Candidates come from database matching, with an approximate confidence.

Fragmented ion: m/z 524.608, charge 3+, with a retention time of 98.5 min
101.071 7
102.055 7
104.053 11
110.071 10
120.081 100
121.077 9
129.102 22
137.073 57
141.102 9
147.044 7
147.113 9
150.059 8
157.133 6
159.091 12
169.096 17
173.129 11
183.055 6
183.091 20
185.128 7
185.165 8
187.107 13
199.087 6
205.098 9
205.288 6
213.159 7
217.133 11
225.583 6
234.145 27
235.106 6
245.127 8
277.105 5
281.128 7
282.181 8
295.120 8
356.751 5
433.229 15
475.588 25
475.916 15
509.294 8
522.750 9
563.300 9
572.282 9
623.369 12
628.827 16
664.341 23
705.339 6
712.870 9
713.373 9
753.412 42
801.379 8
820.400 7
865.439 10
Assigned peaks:
y1	147.113
y2	234.145
y5	563.300
y7	820.400
y9++	522.750
y10++	572.282
y11++	628.827
y12++	664.341
y13++	712.870
b2	245.127
y1-H2O	129.102
a2	217.133
int(PAL)	282.181
immonium Q	101.071
immonium E	102.055
immonium H	110.071
immonium F	120.081
y13++ isotope	713.373
Leading candidate: FPALVSHQESLESK
Match probability: 0.99
Modifications: none
Monoisotopic mass: 1570.7991 Da
Backbone bonds with an ion: 9 of 13
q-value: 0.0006
Protein's organism: Physcomitrium patens
Measured neutral mass: 1570.802 Da
Residues whose order the peaks leave open: S6-H7, Q8-E9, S10-E12

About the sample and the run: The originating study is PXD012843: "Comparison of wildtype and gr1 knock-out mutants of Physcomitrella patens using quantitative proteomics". In terms of species, the sample is from Physcomitrium patens. Sample details: material: protonema; treatment: low light; mixed genotypes: wild type background (plastid roGFP2 sensor line) and gr1 knockout. Digested with trypsin. Spectra from Q Exactive, fragmentation method HCD.